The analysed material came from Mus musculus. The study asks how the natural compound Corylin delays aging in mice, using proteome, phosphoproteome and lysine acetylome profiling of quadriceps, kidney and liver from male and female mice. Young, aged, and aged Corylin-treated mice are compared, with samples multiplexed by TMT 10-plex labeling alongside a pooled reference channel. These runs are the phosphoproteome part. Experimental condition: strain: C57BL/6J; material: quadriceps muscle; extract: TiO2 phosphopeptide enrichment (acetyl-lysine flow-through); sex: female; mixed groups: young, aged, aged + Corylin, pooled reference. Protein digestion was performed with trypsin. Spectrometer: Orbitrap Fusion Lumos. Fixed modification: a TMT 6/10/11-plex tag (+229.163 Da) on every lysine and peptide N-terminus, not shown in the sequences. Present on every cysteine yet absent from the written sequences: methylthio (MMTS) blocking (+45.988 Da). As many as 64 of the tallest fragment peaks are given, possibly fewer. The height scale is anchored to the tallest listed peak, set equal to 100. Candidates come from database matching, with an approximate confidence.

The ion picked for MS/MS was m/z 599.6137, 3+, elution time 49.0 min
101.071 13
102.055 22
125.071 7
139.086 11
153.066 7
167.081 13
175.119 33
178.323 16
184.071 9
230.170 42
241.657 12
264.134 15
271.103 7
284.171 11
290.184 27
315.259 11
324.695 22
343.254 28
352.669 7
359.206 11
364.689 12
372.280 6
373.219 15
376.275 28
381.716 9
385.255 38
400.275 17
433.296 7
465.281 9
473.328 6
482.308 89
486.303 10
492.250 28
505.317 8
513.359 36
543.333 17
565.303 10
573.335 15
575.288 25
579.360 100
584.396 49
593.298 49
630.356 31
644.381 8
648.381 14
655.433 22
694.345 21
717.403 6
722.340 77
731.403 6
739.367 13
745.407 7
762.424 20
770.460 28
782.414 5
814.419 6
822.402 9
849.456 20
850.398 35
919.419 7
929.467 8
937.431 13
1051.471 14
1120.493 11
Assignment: ICTEQSNS(+79.97)PPPIR - almost certain, 99%
Molecular formula: C69[13C]4H123N19[15N]O26PS2 | Precursor mass error: -0.5 ppm | Backbone bonds with an ion: 11 of 12
Fragment assignments:
- 175.119: y1
- 385.255: y3
- 482.308: y4
- 241.657: y4(2+)
- 579.360: y5
- 290.184: y5(2+)
- 343.254: b1
- 492.250: b2
- 593.298: b3
- 722.340: b4
- 850.398: b5
- 937.431: b6
- 1051.471: b7
- 465.281: y4-NH3
- 648.381: y6-H3PO4
- 324.695: y6-H3PO4(2+)
- 762.424: y7-H3PO4
- 381.716: y7-H3PO4(2+)
- 849.456: y8-H3PO4
- 575.288: b3-H2O
- 919.419: b6-H2O
- 1120.493: b8-H3PO4
- 315.259: a1
- 565.303: a3
- 694.345: a4
- 822.402: a5
- 101.071: Imm-Q
- 102.055: Imm-E
- 230.170: tag ion